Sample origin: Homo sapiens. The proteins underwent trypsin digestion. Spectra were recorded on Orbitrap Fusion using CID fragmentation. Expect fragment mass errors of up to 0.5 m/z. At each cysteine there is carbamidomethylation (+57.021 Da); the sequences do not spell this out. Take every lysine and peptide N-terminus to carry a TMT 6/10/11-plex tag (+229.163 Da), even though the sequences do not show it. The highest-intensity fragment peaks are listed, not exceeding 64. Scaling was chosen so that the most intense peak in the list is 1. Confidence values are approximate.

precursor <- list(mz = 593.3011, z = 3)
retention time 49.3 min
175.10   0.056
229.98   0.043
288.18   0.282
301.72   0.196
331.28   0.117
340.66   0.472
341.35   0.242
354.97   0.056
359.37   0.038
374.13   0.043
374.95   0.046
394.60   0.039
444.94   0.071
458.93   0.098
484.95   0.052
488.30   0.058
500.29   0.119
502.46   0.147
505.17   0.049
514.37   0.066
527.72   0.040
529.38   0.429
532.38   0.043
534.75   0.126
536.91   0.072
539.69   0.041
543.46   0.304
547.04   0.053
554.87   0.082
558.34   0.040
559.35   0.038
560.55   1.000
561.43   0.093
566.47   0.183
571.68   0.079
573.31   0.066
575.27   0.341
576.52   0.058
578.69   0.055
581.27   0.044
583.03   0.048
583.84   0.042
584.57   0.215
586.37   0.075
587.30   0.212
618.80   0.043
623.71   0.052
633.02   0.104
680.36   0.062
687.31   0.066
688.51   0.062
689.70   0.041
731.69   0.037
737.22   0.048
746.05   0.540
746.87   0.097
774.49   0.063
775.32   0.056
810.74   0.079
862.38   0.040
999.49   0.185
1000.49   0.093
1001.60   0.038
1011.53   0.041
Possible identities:
- RTDANESSSSPEIR - near certain, 99%
Modified residues: only the fixed ones | Elemental formula: C68[13C]4H121N22[15N]O29 | Theoretical neutral mass: 1776.8805 Da | Protein's organism: Homo sapiens
Interpreted peaks:
y1 +R: 175.10
y2 +I: 288.18
y4 +PE: 514.37
y8: 862.38
b3 2+ +RTD: 301.72
b6 2+ +ANE: 458.93
b7 2+ +S: 502.46
b10 2+ +SSS: 633.02
b12 2+ +PE: 746.05
prec-H2O 3+: 587.30